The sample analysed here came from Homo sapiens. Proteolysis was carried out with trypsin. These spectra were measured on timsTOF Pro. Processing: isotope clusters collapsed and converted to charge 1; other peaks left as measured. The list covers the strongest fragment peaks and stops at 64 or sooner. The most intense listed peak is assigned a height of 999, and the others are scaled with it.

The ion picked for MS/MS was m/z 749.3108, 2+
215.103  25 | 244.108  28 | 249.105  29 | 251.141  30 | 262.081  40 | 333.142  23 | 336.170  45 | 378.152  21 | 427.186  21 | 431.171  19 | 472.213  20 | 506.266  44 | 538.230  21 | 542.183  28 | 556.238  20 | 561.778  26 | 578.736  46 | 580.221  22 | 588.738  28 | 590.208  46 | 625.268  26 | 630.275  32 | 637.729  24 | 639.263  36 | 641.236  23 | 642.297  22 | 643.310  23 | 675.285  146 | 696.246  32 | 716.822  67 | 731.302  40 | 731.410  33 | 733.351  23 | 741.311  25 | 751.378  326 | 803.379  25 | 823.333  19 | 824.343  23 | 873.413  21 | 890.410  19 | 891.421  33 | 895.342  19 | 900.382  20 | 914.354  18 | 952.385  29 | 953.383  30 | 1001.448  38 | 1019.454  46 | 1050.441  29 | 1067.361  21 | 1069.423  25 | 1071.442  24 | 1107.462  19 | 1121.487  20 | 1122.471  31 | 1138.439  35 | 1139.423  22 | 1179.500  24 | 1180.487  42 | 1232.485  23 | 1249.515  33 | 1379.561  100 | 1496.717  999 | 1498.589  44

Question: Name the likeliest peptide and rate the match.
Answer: GFNC[Carbamidomethyl]ESKPEAEET
Chance of being right: 99%

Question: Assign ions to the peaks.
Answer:
249.105,y2
378.152,y3
431.171,y4-H2O
590.208,b5-H2O
625.268,b11²⁺
675.285,y6
803.379,y7
823.333,b7
890.410,y8
1001.448,y9-H2O
1019.454,y9
1179.500,y10
1232.485,b11-NH3
1249.515,b11

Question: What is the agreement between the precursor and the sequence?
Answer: The deviation from the calculated m/z of 749.3117 is -1.3 ppm.

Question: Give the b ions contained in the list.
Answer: b7 and b11.

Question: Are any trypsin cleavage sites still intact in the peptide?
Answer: The peptide contains none.